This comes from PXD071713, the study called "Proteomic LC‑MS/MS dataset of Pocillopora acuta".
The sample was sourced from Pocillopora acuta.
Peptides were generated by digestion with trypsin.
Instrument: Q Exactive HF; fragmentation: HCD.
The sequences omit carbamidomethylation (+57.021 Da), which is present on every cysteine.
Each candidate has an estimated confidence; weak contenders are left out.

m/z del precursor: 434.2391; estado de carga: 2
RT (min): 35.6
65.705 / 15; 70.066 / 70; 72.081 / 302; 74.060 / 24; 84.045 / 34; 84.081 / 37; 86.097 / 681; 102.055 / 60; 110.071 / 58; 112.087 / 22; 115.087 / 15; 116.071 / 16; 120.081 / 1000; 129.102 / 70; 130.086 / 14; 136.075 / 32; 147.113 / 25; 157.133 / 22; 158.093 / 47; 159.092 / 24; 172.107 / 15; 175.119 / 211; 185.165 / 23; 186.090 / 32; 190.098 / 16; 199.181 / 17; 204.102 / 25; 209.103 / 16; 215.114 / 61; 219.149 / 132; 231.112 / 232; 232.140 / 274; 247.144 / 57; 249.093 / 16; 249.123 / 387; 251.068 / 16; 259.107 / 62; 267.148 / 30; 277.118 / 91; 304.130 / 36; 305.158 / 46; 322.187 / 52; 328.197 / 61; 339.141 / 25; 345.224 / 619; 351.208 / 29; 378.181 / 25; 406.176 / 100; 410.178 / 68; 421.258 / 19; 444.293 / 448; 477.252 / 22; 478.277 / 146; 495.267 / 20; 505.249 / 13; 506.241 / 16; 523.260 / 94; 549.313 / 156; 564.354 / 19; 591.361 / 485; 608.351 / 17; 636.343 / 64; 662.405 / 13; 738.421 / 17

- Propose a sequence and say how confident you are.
  EFFVLGR, confident, 99%

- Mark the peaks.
  72.081	imm(V)
84.045	imm(E-18)
86.097	imm(L/I)
102.055	a(1)
112.087	imm(R-17)
120.081	imm(F)
158.093	y(1)-17
175.119	y(1)
215.114	y(2)-17
219.149	int(FV-28)
232.140	y(2)
247.144	int(FV)
249.123	a(2)
259.107	b(2)-18
277.118	b(2)
328.197	y(3)-17
345.224	y(3)
406.176	b(3)-18
444.293	y(4)
505.249	b(4)-18
523.260	b(4)
591.361	y(5)
636.343	b(5)

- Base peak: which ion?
  Identity of m/z 120.081: imm(F) - the immonium ion of phenylalanine.

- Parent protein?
  Uncharacterized protein (PMEA_00019196, A0AAU9X8E0, Pocillopora meandrina), residues 40 to 46.

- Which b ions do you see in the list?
  b2, b4 and b5.